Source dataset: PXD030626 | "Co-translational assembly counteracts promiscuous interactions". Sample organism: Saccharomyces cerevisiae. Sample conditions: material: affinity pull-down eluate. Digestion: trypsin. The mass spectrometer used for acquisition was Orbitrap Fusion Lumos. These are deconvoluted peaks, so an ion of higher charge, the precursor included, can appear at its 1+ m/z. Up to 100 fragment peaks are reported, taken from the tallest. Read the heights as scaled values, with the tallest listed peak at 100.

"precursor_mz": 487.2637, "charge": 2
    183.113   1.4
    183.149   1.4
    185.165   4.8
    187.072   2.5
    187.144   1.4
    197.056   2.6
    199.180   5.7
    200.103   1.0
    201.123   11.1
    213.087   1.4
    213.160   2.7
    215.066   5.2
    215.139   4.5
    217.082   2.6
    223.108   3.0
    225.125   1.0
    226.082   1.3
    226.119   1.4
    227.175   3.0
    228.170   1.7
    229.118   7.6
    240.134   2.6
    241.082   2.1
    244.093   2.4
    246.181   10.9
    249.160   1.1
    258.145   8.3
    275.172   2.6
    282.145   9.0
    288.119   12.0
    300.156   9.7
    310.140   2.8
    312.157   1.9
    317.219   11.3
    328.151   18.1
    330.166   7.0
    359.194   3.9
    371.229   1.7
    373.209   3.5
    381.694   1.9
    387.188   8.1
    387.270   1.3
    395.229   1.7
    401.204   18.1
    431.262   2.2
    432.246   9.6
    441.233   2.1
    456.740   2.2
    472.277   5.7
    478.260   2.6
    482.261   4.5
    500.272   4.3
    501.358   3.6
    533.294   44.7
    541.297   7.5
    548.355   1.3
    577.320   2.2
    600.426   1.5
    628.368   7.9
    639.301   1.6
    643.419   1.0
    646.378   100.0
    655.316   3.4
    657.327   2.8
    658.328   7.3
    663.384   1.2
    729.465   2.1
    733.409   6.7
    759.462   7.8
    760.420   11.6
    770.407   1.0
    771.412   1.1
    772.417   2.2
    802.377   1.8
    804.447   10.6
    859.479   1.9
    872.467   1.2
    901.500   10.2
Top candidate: (fo)-DAILTDAVK, 0.85
Modifications: formylation on the N-terminus
Theoretical neutral mass: 972.5128 Da
Precursor mass error: +0.1 ppm
Measured neutral mass: 972.513 Da
Annotation:
187.072  a2
187.144  internal LT-CO
197.056  b2-H2O
199.180  internal IL-CO
215.066  b2
215.139  internal LT
217.082  internal TD
227.175  internal IL
228.170  y2-H2O
246.181  y2
258.145  y5-H2O^2
288.119  internal TDA
300.156  a3
310.140  b3-H2O
312.157  internal LTD-H2O
317.219  y3
328.151  b3
330.166  internal LTD
371.229  y7-H2O^2
387.188  internal TDAV
401.204  internal LTDA
432.246  y4
441.233  b4
478.260  precursor-H2O^2
533.294  y5
628.368  y6-H2O
639.301  b6-H2O
646.378  y6
759.462  y7